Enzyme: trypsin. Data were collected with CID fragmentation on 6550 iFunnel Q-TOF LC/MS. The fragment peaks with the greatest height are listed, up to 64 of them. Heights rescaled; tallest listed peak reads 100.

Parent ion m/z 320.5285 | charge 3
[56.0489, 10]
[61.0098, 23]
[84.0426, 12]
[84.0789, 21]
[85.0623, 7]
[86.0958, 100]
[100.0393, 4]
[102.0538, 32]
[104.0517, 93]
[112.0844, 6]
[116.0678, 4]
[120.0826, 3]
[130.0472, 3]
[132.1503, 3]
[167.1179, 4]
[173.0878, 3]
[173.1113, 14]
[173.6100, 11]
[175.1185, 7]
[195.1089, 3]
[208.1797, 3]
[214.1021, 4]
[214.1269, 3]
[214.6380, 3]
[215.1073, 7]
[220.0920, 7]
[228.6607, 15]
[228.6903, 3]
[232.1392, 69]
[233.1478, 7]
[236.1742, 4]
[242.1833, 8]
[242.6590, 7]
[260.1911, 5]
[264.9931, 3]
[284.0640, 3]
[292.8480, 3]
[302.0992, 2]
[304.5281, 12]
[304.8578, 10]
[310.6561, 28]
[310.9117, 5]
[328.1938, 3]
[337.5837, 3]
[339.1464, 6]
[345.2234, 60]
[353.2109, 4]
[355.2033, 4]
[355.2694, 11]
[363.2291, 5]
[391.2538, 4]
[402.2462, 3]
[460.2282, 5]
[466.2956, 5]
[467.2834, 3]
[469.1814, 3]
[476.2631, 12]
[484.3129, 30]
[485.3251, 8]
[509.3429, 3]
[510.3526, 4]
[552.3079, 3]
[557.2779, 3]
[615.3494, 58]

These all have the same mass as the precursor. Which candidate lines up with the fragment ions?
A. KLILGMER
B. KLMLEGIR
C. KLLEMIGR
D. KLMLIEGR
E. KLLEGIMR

C
The b and y ions that match come to 3 for A, 4 for B, 9 for C, 3 for D and 6 for E.

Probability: 99%
Peak annotations: Imm-L/I = 86.0958, Imm-M = 104.0517, y2 = 232.1392, y3 = 345.2234, b5 = 615.3494, Imm-E = 102.0538, b4 = 484.3129, y4 = 476.2631, Imm-E-H2O = 84.0426, b3 = 355.2694, b2 = 242.1833, y1 = 175.1185, b4 2+ = 242.6590, b4-H2O = 466.2956, b4-NH3 = 467.2834, y2-H2O = 214.1269, y3-NH3 = 328.1938